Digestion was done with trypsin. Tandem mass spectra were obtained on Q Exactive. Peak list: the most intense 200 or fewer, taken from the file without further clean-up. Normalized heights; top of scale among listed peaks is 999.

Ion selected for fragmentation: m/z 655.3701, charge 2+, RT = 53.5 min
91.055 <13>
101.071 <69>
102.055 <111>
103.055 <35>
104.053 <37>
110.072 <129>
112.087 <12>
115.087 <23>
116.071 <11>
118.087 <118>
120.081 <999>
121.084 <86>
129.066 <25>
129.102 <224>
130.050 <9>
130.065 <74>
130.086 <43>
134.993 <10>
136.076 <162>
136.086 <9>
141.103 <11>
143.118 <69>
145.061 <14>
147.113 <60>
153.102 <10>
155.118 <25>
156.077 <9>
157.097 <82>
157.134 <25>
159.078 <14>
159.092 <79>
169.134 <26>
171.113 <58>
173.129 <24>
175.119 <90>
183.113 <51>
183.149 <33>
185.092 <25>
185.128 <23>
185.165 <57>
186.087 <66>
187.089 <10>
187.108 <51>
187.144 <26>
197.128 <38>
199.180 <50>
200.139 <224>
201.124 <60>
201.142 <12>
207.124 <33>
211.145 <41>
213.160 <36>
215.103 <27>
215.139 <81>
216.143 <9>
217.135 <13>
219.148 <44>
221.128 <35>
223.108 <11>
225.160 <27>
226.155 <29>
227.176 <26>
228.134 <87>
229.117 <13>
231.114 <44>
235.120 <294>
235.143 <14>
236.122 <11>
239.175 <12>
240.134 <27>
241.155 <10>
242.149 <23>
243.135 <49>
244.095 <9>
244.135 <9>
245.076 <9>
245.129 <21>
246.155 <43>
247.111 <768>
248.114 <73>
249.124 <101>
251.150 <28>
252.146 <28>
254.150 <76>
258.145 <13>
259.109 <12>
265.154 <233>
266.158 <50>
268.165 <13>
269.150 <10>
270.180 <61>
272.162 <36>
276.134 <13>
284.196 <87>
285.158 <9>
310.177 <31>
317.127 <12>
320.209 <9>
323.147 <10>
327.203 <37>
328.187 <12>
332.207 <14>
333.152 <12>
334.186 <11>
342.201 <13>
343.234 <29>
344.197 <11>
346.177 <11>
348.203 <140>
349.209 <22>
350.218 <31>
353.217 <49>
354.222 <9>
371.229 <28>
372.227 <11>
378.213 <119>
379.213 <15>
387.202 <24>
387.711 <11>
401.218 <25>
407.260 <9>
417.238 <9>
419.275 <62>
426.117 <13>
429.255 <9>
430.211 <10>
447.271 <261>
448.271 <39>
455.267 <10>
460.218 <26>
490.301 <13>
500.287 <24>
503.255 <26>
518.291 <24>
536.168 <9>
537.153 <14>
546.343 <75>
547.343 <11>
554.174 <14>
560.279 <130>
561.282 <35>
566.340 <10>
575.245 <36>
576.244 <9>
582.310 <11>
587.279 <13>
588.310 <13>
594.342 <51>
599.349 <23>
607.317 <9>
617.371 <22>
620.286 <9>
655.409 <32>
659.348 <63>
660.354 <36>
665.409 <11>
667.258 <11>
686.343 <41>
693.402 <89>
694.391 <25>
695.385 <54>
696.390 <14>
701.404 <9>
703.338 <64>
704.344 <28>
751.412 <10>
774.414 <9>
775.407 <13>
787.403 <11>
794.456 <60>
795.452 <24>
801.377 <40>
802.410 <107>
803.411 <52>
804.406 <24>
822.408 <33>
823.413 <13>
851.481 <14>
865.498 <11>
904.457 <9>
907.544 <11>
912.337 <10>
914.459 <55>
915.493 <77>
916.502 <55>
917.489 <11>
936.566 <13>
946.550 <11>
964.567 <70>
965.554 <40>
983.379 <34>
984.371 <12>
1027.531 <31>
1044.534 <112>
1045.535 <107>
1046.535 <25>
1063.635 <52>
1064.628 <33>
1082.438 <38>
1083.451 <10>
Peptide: VGLTFVPHLVPM (confidence 98%)
PTMs: none | Monoisotopic mass: 1308.7264 Da | Bonds covered: 8 of 11 | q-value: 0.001
Identified fragments: 104.053 (M immonium) | 110.072 (H immonium) | 120.081 (F immonium) | 121.084 (F immonium isotope) | 129.102 (a2) | 157.097 (b2) | 247.111 (y2) | 248.114 (y2 isotope) | 254.150 (int. GLT-H2O) | 270.180 (b3) | 272.162 (int. GLT) | 334.186 (int. VPH) | 343.234 (a4) | 344.197 (int. FVP) | 346.177 (y3) | 348.203 (int. PHL) | 349.209 (int. PHL isotope) | 350.218 (int. HLV) | 353.217 (b4-H2O) | 354.222 (b4-H2O isotope) | 371.229 (b4) | 417.238 (b8-H2O^2) | 447.271 (int. VPHL) | 448.271 (int. VPHL isotope) | 490.301 (a5) | 500.287 (b5-H2O) | 518.291 (b5) | 599.349 (b6-H2O) | 617.371 (b6) | 851.481 (b8) | 936.566 (a9) | 946.550 (b9-H2O) | 964.567 (b9) | 1063.635 (b10)